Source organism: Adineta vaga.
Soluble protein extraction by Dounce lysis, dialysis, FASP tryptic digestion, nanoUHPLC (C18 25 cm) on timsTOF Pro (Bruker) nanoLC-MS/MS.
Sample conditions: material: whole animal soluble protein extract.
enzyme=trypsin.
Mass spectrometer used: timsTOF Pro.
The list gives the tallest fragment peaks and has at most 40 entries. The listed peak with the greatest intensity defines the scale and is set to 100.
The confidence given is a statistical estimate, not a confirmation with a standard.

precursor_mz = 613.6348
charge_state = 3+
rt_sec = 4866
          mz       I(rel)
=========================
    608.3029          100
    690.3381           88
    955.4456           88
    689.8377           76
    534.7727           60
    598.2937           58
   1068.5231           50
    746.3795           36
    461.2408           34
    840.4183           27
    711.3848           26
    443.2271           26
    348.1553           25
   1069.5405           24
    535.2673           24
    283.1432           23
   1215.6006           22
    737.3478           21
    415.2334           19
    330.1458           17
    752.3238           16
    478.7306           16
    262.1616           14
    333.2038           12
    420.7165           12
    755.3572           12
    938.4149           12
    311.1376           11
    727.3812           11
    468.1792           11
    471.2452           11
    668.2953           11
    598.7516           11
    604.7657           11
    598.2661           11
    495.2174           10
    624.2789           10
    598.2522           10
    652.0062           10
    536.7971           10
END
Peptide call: EAFLYFLDELHEQGK [secure]
Chemical formula: C86H123N19O26 | Precursor error: -3.3 ppm | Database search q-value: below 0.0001 | Neutral mass: 1837.883 Da | Stretches of unproven order: E1-F3, E12-K15
Interpreted peaks:
  283.1432 YF-CO internal
  311.1376 YF internal
  330.1458 b3-H2O
  348.1553 b3
  420.7165 y7++
  443.2271 b4-H2O
  461.2408 b4
  471.2452 LDEL internal
  495.2174 DELH internal
  534.7727 y9++
  598.2937 y5
  608.3029 y10++
  689.8377 b11++
  690.3381 b11++ iso1
  711.3848 y6
  746.3795 y12++
  840.4183 y7
  938.4149 y8-NH3
  955.4456 y8
  1068.5231 y9
  1215.6006 y10